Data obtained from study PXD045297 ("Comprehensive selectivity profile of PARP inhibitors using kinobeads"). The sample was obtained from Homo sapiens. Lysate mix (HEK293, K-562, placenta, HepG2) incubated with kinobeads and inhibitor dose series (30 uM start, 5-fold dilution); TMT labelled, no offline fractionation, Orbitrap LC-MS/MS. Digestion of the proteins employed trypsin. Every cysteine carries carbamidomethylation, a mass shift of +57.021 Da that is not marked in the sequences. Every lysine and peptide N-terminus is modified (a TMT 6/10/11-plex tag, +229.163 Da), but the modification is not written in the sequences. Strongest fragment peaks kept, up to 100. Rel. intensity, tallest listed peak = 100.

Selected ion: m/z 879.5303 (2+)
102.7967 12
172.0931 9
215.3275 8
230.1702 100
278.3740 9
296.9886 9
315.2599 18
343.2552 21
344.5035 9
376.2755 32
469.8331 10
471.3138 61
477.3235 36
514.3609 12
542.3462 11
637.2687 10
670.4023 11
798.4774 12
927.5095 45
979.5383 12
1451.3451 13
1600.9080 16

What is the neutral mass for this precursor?
In daltons, 1757.046, from (m/z − 1.00728) × 2.

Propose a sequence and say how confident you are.
LQAQQELLQTK
Reliability: 99%

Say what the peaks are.
230.1702	tag ion
315.2599	a1
343.2552	b1
376.2755	y1
471.3138	b2
477.3235	y2
514.3609	a3
542.3462	b3
670.4023	b4
798.4774	b5
927.5095	b6

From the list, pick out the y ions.
y1 and y2.

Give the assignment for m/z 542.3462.
The identity of the m/z 542.3462 peak is b3: the first 3 residues (LQA), charge 1+.